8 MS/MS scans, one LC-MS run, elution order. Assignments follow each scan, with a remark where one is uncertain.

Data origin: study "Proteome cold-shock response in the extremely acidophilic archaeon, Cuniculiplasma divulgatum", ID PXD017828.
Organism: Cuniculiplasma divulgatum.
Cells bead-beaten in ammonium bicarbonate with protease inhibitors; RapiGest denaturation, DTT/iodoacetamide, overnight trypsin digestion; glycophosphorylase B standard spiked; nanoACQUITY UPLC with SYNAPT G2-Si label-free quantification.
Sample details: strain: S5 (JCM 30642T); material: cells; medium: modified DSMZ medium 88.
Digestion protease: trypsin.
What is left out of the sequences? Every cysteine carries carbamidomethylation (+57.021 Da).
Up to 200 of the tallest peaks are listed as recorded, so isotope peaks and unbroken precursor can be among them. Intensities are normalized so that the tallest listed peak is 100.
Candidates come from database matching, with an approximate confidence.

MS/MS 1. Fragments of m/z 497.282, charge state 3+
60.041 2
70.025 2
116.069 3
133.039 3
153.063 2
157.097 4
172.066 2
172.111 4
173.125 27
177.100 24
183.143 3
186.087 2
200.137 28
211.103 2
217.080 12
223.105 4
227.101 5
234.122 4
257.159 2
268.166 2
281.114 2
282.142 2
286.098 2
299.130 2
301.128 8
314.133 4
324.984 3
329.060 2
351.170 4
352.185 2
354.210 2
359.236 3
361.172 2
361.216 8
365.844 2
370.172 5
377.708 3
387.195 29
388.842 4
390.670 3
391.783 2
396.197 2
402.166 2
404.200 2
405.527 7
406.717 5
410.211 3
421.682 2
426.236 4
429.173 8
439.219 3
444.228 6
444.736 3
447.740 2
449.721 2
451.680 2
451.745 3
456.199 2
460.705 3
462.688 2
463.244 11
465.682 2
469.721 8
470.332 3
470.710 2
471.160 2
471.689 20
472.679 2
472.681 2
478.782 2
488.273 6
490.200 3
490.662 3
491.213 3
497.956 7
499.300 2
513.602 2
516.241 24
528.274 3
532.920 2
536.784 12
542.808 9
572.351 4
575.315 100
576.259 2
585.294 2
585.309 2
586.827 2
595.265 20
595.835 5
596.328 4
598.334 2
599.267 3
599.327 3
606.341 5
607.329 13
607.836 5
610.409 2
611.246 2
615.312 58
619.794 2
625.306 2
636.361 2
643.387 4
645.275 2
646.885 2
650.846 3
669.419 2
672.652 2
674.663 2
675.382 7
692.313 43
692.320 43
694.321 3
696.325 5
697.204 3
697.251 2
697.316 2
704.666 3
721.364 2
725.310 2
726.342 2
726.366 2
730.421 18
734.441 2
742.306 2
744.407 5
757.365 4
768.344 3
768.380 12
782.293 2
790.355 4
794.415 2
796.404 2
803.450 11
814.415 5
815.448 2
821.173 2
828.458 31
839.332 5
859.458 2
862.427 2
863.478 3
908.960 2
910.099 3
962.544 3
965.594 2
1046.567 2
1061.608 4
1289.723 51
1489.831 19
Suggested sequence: TVVEVVEKPQHPK (prob. 0.90)
Explained intensity: 10% | Protein's organism: Cuniculiplasma divulgatum
Fragment assignments: 606.34 (y5); 734.44 (y6 +K); 863.48 (y7 +E); 962.54 (y8 +V); 1061.61 (y9 +V); 595.84 (y10 2+ +E); 1289.72 (y11 +V); 586.83 (y10-H2O 2+); 636.36 (y11-H2O 2+); 173.13 (a2)

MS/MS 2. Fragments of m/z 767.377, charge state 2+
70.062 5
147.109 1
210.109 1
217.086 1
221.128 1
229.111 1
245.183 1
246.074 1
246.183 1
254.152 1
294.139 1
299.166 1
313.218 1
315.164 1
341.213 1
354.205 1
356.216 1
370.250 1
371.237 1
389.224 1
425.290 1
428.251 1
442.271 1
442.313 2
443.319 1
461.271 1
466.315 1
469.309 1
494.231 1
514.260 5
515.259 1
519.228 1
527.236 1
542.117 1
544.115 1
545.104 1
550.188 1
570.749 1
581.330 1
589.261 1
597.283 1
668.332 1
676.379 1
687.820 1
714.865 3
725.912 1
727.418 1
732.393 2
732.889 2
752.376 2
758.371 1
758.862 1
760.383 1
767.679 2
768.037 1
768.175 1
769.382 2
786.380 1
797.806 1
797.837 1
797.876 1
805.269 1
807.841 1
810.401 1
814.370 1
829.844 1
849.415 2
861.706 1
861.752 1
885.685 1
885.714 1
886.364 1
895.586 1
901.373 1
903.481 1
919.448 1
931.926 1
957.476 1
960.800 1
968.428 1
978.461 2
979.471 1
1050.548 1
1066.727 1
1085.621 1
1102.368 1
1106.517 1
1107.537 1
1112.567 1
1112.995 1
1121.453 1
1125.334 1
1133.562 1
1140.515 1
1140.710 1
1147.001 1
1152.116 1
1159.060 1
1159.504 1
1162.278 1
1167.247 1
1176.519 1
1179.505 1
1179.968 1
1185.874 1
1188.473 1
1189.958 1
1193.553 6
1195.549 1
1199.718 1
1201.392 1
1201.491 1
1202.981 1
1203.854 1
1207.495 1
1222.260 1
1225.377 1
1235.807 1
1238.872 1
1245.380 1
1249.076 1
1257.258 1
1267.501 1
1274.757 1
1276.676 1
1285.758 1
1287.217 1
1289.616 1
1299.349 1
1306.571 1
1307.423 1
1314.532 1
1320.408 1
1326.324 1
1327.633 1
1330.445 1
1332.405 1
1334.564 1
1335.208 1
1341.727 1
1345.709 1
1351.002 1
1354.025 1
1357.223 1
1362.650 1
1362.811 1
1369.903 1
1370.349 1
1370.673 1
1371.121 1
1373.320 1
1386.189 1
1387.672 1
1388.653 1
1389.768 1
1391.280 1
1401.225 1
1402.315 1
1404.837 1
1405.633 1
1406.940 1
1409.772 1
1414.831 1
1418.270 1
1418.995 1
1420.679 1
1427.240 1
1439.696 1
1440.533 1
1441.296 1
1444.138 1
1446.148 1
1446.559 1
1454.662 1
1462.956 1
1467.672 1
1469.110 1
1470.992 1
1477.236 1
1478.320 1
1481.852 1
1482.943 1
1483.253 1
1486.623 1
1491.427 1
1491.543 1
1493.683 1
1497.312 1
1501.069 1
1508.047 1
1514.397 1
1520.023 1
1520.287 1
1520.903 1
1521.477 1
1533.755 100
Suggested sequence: LGGLSQEQTNEMVK (prob. 0.90)
Explained intensity: 60% | Protein's organism: Cuniculiplasma divulgatum
Fragment assignments: 246.18 (y2 +VK); 849.42 (y7); 978.46 (y8 +E); 1106.52 (y9 +Q); 1193.55 (y10 +S); 597.28 (y10 2+); 1420.68 (y13 +GGL); 341.21 (b4); 428.25 (b5 +S); 1387.67 (b13); 1176.52 (y10-NH3); 1289.62 (y11-NH3); 668.33 (b7-NH3); 1140.52 (b11-NH3); 758.37 (parent-H2O 2+); 758.86 (parent-NH3 2+); 1533.76 (parent); 979.47 (y8 isotope)

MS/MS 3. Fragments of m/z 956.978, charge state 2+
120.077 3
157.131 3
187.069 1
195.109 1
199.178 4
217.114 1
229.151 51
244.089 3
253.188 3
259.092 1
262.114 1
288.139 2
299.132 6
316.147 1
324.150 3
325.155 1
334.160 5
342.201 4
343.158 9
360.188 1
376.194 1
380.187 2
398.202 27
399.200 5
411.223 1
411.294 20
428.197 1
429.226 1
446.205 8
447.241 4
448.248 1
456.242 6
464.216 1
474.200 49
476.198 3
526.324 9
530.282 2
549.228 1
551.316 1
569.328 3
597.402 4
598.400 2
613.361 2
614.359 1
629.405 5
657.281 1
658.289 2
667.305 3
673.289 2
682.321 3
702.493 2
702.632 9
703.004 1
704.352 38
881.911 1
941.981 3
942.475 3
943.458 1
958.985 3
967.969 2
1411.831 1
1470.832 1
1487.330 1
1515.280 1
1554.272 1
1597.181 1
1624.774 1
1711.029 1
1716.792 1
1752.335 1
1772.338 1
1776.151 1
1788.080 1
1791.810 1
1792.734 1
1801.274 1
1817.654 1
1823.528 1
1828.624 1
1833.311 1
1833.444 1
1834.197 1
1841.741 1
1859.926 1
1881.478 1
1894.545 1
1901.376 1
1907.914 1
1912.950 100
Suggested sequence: GADVLIHETTTDSSLEPK (prob. 0.60); or something else (prob. 0.40)
Fragment assignments: 244.09 (b3 +GAD); 343.16 (b4 +V); 456.24 (b5 +L); 569.33 (b6 +I); 551.32 (b6-H2O); 1912.95 (parent)

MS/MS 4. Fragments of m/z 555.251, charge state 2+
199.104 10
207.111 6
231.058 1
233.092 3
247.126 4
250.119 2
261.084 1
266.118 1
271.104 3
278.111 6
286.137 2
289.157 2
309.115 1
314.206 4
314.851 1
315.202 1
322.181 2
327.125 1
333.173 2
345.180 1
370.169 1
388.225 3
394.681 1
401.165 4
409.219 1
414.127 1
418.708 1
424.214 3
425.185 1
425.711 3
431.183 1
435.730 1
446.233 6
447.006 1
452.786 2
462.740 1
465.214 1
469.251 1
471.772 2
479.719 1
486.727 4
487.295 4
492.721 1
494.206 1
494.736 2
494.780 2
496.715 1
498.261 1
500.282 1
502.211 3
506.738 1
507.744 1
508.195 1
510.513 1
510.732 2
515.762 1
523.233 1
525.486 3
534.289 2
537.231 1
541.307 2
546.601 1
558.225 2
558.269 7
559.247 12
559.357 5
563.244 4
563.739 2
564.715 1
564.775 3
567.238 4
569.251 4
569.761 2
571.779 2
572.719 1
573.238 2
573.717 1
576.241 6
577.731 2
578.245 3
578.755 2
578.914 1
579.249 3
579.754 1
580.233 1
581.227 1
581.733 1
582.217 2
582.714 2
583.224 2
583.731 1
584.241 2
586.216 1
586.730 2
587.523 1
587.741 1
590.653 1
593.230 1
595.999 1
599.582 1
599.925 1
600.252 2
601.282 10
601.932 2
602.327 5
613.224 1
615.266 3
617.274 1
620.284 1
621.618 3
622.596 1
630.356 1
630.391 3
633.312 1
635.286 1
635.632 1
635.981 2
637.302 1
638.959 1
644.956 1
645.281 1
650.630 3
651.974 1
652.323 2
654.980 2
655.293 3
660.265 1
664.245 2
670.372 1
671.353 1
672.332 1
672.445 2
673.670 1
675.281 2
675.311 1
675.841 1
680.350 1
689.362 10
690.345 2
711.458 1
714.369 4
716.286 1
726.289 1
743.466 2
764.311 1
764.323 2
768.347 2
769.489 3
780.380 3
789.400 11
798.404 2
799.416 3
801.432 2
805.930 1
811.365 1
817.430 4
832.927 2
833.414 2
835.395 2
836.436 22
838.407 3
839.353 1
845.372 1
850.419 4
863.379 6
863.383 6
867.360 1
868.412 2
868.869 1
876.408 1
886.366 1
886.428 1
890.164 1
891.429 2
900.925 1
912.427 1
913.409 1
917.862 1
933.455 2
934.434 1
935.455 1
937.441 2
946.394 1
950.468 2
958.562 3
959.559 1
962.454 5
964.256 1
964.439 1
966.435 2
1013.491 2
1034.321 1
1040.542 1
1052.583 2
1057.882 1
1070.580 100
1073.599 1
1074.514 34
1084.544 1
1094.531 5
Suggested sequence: EAEFTGEVVE (prob. 0.90)
Explained intensity: 5% | Protein's organism: Cuniculiplasma divulgatum
Fragment assignments: 247.13 (y2 +VE); 633.31 (y6); 780.38 (y7 +F); 578.25 (b5); 764.32 (b7 +GE); 863.38 (b8 +V); 962.45 (b9 +V); 891.43 (y8-H2O); 845.37 (b8-H2O)

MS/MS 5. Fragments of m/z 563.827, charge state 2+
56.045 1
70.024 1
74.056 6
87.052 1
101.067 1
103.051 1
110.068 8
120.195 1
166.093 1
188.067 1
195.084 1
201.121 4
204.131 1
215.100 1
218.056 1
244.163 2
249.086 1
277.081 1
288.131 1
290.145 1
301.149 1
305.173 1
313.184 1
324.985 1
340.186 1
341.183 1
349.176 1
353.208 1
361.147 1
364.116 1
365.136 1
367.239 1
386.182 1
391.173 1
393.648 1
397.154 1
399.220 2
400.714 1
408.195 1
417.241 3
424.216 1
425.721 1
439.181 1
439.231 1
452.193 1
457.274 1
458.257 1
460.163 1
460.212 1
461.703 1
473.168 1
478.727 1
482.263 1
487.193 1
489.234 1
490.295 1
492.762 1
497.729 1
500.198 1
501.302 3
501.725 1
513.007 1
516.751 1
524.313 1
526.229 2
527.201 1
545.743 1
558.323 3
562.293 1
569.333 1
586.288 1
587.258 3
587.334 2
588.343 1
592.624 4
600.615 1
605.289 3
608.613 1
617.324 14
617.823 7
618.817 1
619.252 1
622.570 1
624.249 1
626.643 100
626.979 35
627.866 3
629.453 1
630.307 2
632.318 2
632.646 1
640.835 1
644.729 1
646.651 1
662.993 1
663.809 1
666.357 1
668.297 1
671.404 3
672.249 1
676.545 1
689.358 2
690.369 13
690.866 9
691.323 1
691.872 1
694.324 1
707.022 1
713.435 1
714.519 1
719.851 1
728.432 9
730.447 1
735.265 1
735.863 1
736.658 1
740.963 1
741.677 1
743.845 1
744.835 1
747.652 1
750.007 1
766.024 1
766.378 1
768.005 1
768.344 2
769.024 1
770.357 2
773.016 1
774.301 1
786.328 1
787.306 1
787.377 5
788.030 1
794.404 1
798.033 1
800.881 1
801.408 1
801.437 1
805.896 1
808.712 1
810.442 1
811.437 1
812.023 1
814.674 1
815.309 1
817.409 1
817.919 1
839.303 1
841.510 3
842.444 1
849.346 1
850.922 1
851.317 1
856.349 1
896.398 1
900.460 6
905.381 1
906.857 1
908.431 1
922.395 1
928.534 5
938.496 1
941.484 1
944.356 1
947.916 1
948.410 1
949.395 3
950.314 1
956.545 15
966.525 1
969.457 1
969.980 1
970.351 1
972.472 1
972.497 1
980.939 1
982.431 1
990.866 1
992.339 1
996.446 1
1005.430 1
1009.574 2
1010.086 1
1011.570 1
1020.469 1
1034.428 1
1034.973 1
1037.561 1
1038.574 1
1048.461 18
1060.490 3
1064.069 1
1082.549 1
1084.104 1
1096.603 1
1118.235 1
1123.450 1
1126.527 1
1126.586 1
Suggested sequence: AVDLGLTVNPK (prob. 0.90)
Explained intensity: 10%
Fragment assignments: 244.16 (y2 +PK); 457.27 (y4 +VN); 558.32 (y5 +T); 671.40 (y6 +L); 728.43 (y7 +G); 841.51 (y8 +L); 956.55 (y9 +D); 399.22 (b4); 569.33 (b6 +GL); 341.18 (y3-NH3)

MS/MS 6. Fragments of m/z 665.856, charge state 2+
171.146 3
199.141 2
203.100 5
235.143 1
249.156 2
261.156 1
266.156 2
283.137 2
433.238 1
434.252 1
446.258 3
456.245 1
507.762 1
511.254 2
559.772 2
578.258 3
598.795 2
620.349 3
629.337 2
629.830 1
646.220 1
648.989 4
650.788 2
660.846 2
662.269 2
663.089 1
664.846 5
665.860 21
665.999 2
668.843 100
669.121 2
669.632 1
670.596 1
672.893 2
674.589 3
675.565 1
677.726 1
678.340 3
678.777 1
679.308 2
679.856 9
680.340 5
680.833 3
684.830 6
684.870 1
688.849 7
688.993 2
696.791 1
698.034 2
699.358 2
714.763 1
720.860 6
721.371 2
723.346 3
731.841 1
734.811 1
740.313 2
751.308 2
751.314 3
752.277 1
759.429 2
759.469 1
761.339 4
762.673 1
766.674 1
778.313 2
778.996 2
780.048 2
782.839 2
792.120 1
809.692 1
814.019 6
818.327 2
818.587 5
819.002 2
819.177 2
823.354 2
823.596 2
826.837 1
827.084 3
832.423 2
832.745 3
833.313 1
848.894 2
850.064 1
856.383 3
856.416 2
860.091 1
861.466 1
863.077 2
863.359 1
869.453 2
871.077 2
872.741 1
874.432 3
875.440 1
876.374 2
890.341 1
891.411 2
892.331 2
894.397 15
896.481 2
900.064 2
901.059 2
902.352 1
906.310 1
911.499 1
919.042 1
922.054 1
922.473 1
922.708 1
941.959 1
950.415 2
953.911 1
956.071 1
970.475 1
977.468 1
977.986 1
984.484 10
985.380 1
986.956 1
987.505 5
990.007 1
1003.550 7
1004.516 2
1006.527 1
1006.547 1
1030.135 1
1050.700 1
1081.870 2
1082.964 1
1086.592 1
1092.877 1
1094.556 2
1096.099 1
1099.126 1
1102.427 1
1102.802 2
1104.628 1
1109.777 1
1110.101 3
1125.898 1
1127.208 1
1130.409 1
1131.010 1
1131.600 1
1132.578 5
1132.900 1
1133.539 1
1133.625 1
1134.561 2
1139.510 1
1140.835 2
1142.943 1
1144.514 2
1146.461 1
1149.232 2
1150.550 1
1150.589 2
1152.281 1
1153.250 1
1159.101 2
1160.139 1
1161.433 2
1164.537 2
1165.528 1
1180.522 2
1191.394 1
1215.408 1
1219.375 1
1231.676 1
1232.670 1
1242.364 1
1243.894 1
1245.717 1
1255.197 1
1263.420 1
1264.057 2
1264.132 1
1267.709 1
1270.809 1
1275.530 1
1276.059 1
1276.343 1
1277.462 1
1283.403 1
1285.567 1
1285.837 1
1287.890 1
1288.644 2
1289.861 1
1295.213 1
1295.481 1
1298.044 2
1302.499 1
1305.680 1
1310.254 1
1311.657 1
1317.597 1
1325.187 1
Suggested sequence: VVEDEIEAVSLK (prob. 0.90)
Explained intensity: 9%
Fragment assignments: 759.47 (y7); 1003.55 (y9 +DE); 1132.58 (y10 +E); 199.14 (b2 +VV); 984.48 (b9); 665.86 (parent 2+)

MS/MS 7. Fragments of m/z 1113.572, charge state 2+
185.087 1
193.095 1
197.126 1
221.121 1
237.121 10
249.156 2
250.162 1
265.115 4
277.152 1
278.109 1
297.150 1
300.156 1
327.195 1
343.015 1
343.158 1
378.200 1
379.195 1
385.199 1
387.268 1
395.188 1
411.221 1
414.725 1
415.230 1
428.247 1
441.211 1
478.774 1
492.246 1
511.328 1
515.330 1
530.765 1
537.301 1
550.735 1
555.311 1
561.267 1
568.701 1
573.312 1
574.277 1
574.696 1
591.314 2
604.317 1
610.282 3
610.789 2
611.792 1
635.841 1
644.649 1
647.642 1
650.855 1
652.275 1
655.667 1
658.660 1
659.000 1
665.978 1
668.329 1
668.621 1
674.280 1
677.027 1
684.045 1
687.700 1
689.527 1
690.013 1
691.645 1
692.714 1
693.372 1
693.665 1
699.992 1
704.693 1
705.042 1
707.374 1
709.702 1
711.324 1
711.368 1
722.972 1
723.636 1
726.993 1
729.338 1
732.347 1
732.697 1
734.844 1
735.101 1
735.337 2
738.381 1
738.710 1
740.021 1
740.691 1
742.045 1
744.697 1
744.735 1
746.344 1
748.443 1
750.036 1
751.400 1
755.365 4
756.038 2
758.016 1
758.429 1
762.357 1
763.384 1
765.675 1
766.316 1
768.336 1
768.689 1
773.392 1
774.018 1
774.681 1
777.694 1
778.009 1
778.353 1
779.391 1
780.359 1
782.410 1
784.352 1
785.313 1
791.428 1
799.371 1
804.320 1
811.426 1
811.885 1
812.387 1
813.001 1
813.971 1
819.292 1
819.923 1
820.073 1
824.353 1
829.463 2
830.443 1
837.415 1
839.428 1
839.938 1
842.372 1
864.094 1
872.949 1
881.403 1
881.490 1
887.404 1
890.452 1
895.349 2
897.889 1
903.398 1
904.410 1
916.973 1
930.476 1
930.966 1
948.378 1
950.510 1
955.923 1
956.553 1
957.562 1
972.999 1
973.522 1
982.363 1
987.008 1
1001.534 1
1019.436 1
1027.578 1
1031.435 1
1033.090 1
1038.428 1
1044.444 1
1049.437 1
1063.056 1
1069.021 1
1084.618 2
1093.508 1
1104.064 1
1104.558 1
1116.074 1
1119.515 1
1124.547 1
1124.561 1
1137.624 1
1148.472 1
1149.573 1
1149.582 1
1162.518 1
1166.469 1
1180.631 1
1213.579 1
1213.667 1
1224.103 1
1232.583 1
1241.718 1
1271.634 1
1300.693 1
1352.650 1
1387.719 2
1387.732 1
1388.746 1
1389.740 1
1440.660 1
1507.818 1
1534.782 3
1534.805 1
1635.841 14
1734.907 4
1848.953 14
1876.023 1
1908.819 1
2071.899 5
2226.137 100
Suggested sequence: TYLNVTFSSEGAKPSEIINR (prob. 0.90)
Explained intensity: 67% | Protein's organism: Cuniculiplasma divulgatum
Fragment assignments: 515.33 (y4); 956.55 (y8); 1027.58 (y9 +A); 1084.62 (y10 +G); 1213.67 (y11 +E); 1300.69 (y12 +S); 650.86 (y12 2+); 1387.72 (y13 +S); 1534.78 (y14 +F); 1635.84 (y15 +T); 1734.91 (y16 +V); 1848.95 (y17 +N); 1063.06 (y19 2+ +YL); 265.12 (b2 +TY); 378.20 (b3 +L); 492.25 (b4 +N); 591.31 (b5 +V); 839.43 (b7 +TF); 811.43 (y7-NH3); 973.00 (y18-NH3 2+); 573.31 (b5-H2O); 574.28 (b5-NH3); 1124.55 (b10-H2O); 237.12 (a2); 2226.14 (parent); 428.25 (internal LNVT); 957.56 (y8 isotope)

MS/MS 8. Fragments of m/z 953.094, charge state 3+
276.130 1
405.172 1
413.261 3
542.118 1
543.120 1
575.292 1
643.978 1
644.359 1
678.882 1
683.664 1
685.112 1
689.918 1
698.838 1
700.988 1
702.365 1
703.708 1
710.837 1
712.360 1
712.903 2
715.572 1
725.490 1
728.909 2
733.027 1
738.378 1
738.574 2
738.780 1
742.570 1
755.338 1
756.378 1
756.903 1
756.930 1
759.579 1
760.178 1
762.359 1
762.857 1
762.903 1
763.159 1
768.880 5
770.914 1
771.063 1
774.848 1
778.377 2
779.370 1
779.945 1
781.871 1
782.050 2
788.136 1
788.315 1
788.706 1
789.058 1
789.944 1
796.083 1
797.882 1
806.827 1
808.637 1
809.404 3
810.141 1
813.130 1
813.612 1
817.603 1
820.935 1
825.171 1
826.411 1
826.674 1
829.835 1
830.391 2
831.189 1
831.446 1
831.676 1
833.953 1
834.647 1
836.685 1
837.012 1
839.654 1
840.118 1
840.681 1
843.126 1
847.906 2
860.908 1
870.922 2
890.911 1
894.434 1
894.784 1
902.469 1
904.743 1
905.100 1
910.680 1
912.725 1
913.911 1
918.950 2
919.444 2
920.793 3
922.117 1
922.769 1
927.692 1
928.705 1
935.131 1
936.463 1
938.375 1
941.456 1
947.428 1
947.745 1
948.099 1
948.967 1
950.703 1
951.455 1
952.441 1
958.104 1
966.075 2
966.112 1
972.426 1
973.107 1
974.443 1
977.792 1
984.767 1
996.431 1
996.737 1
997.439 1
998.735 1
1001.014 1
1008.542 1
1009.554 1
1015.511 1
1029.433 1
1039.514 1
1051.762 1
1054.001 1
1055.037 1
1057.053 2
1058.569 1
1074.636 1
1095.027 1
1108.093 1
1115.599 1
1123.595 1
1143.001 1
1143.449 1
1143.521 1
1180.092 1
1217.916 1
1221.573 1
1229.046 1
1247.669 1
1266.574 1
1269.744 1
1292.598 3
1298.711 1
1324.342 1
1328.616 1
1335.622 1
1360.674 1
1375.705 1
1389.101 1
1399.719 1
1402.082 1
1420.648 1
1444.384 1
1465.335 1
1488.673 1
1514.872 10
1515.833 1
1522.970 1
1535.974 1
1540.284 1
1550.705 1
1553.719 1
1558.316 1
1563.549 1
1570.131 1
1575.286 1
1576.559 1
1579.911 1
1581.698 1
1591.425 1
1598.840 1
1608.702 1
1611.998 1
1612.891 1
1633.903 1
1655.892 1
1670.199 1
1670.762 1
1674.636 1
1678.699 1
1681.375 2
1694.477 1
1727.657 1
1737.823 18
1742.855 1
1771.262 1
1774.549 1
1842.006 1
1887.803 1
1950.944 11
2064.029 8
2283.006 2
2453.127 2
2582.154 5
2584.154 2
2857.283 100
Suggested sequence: FQEGIDVLEGAHSDEDPEYFLMMGK (prob. 0.60); or something else (prob. 0.40)
Fragment assignments: 2283.01 (y20); 2453.13 (y22 +GI); 2582.15 (y23 +E); 276.13 (b2 +FQ); 405.17 (b3 +E); 575.29 (b5 +GI); 902.47 (b8 +DVL); 947.43 (parent-NH3 3+); 2857.28 (parent)